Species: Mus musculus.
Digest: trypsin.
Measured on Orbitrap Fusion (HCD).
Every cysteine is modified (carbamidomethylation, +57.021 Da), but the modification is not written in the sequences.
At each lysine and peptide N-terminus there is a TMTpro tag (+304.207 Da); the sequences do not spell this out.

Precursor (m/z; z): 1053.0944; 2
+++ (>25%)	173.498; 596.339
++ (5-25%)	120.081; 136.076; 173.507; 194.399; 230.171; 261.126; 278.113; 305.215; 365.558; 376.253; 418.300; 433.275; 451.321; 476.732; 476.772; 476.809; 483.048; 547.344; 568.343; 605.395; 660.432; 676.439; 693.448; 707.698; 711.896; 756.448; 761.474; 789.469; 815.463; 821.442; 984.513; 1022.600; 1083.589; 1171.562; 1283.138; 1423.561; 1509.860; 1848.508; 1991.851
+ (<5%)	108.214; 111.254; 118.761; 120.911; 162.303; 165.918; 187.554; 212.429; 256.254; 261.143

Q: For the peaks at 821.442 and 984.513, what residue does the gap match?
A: The spacing of 163.071 matches tyrosine (Y), whose residue mass is 163.063.

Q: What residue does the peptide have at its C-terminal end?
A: Lysine, symbol K.

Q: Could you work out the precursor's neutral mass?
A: Neutral mass: 2104.174 Da; formula: (m/z − 1.00728) × 2.

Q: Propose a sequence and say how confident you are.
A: AGYPQYVSEILEK [0.99]

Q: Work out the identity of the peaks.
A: 451.321 = y1+, 693.448 = y3+, 1022.600 = y6+, 1509.860 = y10+, 376.253 = b1+, 433.275 = b2+, 596.339 = b3+, 821.442 = b5+, 984.513 = b6+, 1083.589 = b7+, 568.343 = a3+, 136.076 = imm Y, 305.215 = intact tag